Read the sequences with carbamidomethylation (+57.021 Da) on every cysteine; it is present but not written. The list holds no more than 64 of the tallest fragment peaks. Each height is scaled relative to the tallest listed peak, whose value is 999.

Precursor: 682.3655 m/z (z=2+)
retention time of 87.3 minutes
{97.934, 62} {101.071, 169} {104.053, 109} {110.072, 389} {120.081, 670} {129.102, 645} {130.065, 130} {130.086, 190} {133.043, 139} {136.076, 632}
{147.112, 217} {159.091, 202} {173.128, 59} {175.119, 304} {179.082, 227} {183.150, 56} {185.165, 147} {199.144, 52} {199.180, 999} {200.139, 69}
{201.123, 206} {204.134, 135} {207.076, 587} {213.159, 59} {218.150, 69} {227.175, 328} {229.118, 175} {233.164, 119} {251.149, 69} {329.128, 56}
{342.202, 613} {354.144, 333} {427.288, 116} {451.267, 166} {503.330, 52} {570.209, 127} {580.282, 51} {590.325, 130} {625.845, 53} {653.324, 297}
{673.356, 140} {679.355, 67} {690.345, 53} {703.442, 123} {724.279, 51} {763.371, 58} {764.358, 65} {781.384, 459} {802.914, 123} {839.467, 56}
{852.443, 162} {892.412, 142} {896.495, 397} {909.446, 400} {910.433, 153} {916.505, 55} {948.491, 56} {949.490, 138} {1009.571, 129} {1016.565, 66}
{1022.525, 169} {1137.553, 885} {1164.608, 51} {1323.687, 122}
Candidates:
* IIDLQQSDYLR [0.99]
Modifications: none; Elemental formula: C60H98N16O20; Explained intensity: 47%; Protein match: Dynein axonemal heavy chain 2 (NEMVEDRAFT_v1g173194, A7SQG6); Species: Nematostella vectensis; Precursor neutral mass: 1362.716 Da
Matched peaks: a(2) 199.180; y(9) 1137.553; immonium Y 136.076; b(3) 342.202; y(6) 781.384; y(7) 909.446; b(2) 227.175; y(1) 175.119; y(5) 653.324; internal ID-CO 201.123; internal ID 229.118; immonium Q 101.071; y(8) 1022.525; y(3) 451.267; y(7)-NH3 892.412; p-H2O++ 673.356; y(6)-NH3 764.358; y(6)-H2O 763.371

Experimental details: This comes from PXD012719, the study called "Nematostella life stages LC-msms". Material from Nematostella vectensis was analysed. Enzyme used for proteolysis: trypsin. Instrument: Q Exactive (fragmentation by HCD).